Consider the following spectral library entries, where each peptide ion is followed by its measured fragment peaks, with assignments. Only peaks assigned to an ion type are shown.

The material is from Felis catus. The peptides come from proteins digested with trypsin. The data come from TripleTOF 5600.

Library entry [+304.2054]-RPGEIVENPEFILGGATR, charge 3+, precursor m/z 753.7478
175.120 (85) "y1"
259.141 (19) "y2-NH3"
305.213 (31) "tag ion"
461.251 (61) "y5"
543.321 (24) "b7++"
574.336 (100) "y6"
687.422 (41) "y7"
744.437 (53) "b4"
834.459 (47) "b12-H2O++"
834.490 (81) "y8"
857.526 (20) "b5"
945.521 (21) "y9-H2O"
1171.682 (19) "a8"
1199.673 (68) "b8"
Estimated confidence: very strong, 99%

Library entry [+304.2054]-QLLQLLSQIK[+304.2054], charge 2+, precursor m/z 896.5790
305.210 (44) "tag ion"
405.271 (21) "a1"
433.278 (82) "b1"
451.319 (100) "y1"
518.360 (21) "a2"
546.364 (99) "b2"
659.424 (49) "b3"
692.450 (24) "y3"
779.484 (33) "y4"
787.487 (82) "b4"
892.559 (15) "y5"
900.564 (21) "b5"
1005.638 (17) "y6"
1013.659 (45) "b6"
1100.704 (17) "b7"
1133.713 (16) "y7"
1210.752 (16) "b8-H2O"
1228.737 (26) "b8"
1246.796 (25) "y8"
1341.877 (27) "y9-H2O"
Estimated confidence: very strong, 99%

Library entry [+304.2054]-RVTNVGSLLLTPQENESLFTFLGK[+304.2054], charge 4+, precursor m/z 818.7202
226.119 (35) "internal PQ"
244.091 (10) "internal EN"
355.162 (27) "internal PQE"
451.323 (40) "y1"
500.797 (20) "b7-H2O++"
508.333 (100) "y2"
621.426 (49) "y3"
720.942 (13) "b11-H2O++"
768.487 (21) "y4"
869.534 (27) "y5"
874.553 (10) "b5"
931.567 (14) "b6"
999.592 (10) "y6-NH3"
1016.616 (12) "y6"
1018.595 (63) "b7"
1103.684 (12) "a8"
1113.669 (28) "b8-H2O"
1129.695 (9) "y7"
1131.676 (92) "b8"
1244.760 (74) "b9"
1357.829 (40) "b10"
1440.865 (12) "b11-H2O"
1458.887 (35) "b11"
2056.119 (10) "b16"
Estimated confidence: very strong, 99%

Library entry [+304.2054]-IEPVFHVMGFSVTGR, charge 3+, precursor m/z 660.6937
110.071 (100) "Imm-H"
158.091 (9) "y1-NH3"
169.135 (8) "internal PV-CO"
175.117 (19) "y1"
197.129 (10) "internal PV"
257.139 (6) "internal FH-CO"
285.136 (15) "internal FH"
305.211 (23) "tag ion"
316.160 (8) "y3-NH3"
390.305 (6) "a1"
418.294 (59) "b1"
519.287 (10) "y5"
519.336 (9) "a2"
547.335 (71) "b2"
644.390 (17) "b3"
666.360 (8) "y6"
715.461 (13) "a4"
723.381 (33) "y7"
743.456 (35) "b4"
854.415 (54) "y8"
890.529 (56) "b5"
953.469 (14) "y9"
999.597 (6) "a6"
1027.594 (15) "b6"
1090.562 (11) "y10"
Estimated confidence: very strong, 99%

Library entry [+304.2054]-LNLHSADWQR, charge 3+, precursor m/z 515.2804
110.071 (100) "Imm-H"
158.091 (7) "y1-NH3"
159.076 (4) "internal SA"
159.089 (22) "Imm-W"
175.119 (25) "y1"
225.098 (6) "internal HS"
274.101 (7) "internal SAD"
286.149 (9) "y2-NH3"
305.212 (17) "tag ion"
411.163 (5) "internal HSAD"
418.304 (25) "b1"
489.255 (60) "y3"
504.348 (11) "a2"
532.336 (85) "b2"
604.289 (6) "y4"
617.427 (21) "a3"
645.422 (29) "b3"
675.328 (11) "y5"
744.339 (4) "y6-H2O"
762.351 (60) "y6"
869.513 (4) "b5"
899.416 (4) "y7"
1055.589 (4) "b7"
Estimated confidence: very strong, 99%